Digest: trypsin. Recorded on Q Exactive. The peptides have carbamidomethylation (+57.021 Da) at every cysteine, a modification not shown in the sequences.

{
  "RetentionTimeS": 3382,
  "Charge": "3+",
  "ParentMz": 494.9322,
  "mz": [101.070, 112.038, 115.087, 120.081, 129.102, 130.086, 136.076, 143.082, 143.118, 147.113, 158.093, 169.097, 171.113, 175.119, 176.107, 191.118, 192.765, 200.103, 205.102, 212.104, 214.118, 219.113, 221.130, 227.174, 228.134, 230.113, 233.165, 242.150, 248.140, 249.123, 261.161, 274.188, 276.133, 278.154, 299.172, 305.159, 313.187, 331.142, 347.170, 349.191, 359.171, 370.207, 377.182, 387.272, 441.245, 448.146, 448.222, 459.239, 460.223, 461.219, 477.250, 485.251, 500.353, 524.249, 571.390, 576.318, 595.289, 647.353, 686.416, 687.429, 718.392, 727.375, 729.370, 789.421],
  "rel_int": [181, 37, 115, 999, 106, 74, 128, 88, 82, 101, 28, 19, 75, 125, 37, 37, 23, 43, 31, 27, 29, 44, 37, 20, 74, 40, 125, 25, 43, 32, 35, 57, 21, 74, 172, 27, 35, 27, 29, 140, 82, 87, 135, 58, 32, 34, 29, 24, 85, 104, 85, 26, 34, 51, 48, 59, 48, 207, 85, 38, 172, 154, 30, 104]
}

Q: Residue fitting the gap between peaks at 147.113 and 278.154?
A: The spacing of 131.041 matches methionine (M), whose residue mass is 131.040.

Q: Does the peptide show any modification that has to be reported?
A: Nope.

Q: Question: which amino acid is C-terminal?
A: Residue: lysine (K).

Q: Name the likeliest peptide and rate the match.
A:
  FTQFAVAAAVQAMK (very strong)

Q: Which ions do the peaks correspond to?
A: immonium Q = 101.070; int(AA-CO) = 115.087; immonium F = 120.081; y1-H2O = 129.102; y1-NH3 = 130.086; int(AA) = 143.082; int(AV-CO) = 143.118; y1 = 147.113; int(AV) = 171.113; int(FA-CO) = 191.118; int(QA) = 200.103; int(TQ-H2O) = 212.104; int(AAA) = 214.118; int(FA) = 219.113; a2 = 221.130; int(VQ) = 228.134; int(TQ) = 230.113; int(AVA) = 242.150; int(QF-CO) = 248.140; b2 = 249.123; int(QF) = 276.133; y2 = 278.154; int(AVQ) = 299.172; int(AVAA) = 313.187; int(QAM) = 331.142; int(QFA) = 347.170; y3 = 349.191; b3-H2O = 359.171; int(AAVQ) = 370.207; b3 = 377.182; int(TQFA) = 448.222; y4-H2O = 459.239; y4-NH3 = 460.223; y4 = 477.250; b4 = 524.249; y5 = 576.318; b5 = 595.289; y6 = 647.353; y7 = 718.392

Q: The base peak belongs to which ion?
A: The peak at m/z 120.081 belongs to immonium F, i.e. the immonium ion of phenylalanine.

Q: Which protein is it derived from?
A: 3-oxoacyl-[acyl-carrier-protein] synthase 2 (fabF, S6A152, Treponema pedis), residues 76 to 89.

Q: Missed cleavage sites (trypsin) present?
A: Zero.

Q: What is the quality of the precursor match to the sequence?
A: The theoretical m/z is 494.9306, which gives an error of +3.2 ppm.